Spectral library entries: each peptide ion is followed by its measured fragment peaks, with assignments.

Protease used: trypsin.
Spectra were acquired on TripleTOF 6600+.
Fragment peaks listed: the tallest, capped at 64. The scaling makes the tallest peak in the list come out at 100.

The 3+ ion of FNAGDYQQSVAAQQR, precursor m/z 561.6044
1226.525: 1
1221.519: 1
1160.514: 1
1122.642: 100
1122.437: 6
1105.614: 6
1011.435: 3 [b(9)+]
1009.523: 8
998.495: 3 [y(9)-NH3+]
995.411: 3
994.548: 4
994.424: 4
993.444: 1
993.388: 3 [b(9)-H2O+]
991.504: 3
938.492: 16
937.481: 8
936.504: 6
887.472: 7 [y(8)+]
882.457: 4
881.474: 6
847.491: 23
837.433: 6
760.411: 11
759.419: 17 [y(7)+]
750.314: 4
672.382: 20 [y(6)+]
668.279: 4 [b(6)+]
664.323: 4
574.300: 7
573.309: 35 [y(5)+]
552.799: 16
539.292: 5
502.275: 21 [y(4)+]
497.211: 5
480.660: 4
431.223: 6
424.257: 6
391.178: 4
295.190: 4
294.178: 4
292.130: 4
262.118: 14 [b(2)+]
234.124: 4 [a(2)+]
186.130: 4
185.129: 6
165.102: 4
157.134: 10
136.071: 7
129.104: 7
120.082: 11 [immonium F]
Confidence in the match: strong

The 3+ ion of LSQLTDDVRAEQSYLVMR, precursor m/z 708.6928
2124.074: 17 [prec+]
2020.966: 7
2010.996: 49 [y(17)+]
1992.988: 4 [y(17)-H2O+]
1923.954: 27 [y(16)+]
1905.963: 18 [y(16)-H2O+]
1795.893: 71 [y(15)+]
1736.866: 7
1682.812: 100 [y(14)+]
1581.770: 27 [y(13)+]
1466.760: 9 [y(12)+]
1449.740: 3 [y(12)-NH3+]
1416.734: 6
1285.593: 2
1235.606: 2 [y(10)-NH3+]
1208.576: 2
1170.555: 2
1168.588: 2
1157.501: 2
1049.481: 9
1007.002: 8
988.471: 10
976.471: 7
899.451: 7
896.463: 9 [y(7)+]
889.460: 8 [y(15)-H2O++]
874.421: 8
869.440: 9
865.354: 8
768.409: 6 [y(6)+]
702.689: 9 [prec-H2O+++]
681.373: 4 [y(5)+]
676.869: 12
676.359: 31 [y(11)++]
665.327: 7
645.318: 3
642.326: 3
626.836: 3 [y(10)++]
556.235: 5
543.323: 4 [b(5)+]
518.310: 10 [y(4)+]
481.248: 7
442.273: 9 [b(4)+]
440.239: 3
430.225: 3
429.286: 3
414.273: 6 [a(4)+]
351.199: 6
340.163: 7
329.180: 22 [b(3)+]
311.173: 22 [b(3)-H2O+]
288.116: 6
270.105: 4
242.148: 7 [int QL]
235.112: 7
216.099: 9 [int SQ]
201.125: 9 [b(2)+]
189.084: 3
183.116: 3 [b(2)-H2O+]
175.120: 3 [y(1)+]
173.127: 17 [a(2)+]
136.072: 4
129.102: 3
101.071: 39 [immonium Q]
Confidence in the match: strong

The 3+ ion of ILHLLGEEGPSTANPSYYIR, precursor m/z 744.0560
1486.853: 20
1432.750: 8 [b(14)+]
1318.699: 5 [b(13)+]
1300.691: 3 [b(13)-H2O+]
1300.682: 5
1289.734: 3
1268.635: 3 [y(11)+]
1229.675: 2 [b(12)-H2O+]
1212.660: 5
1171.568: 5 [y(10)+]
1146.627: 8 [b(11)+]
1135.542: 5
1128.602: 12 [b(11)-H2O+]
1085.539: 3
1084.553: 6 [y(9)+]
994.491: 3
984.475: 5
983.505: 21 [y(8)+]
974.476: 16
962.536: 22 [b(9)+]
944.512: 4 [b(9)-H2O+]
923.422: 6
912.460: 45 [y(7)+]
905.507: 10 [b(8)+]
894.458: 3 [y(7)-H2O+]
887.514: 3 [b(8)-H2O+]
877.442: 3
798.418: 100 [y(6)+]
776.477: 7 [b(7)+]
732.040: 3
708.364: 3 [b(14)-NH3++]
701.368: 9 [y(5)+]
660.347: 3
641.851: 3
640.259: 3
635.324: 4
627.847: 3
615.333: 9 [b(12)-H2O++]
614.330: 6 [y(4)+]
610.343: 3
606.322: 9
590.396: 6 [b(5)+]
573.815: 3 [b(11)++]
530.293: 5 [b(10)++]
481.770: 3 [b(9)++]
477.315: 7 [b(4)+]
470.186: 3
456.735: 5 [y(7)++]
451.269: 5 [y(3)+]
439.709: 3
429.085: 7
400.206: 4
399.713: 12 [y(6)++]
364.236: 6 [b(3)+]
355.072: 9
288.204: 3 [y(2)+]
281.044: 5
250.119: 3
207.037: 2
199.183: 2 [a(2)+]
187.072: 2 [int GE]
175.119: 2 [y(1)+]
173.093: 2 [int TA]
155.085: 2
Confidence in the match: very strong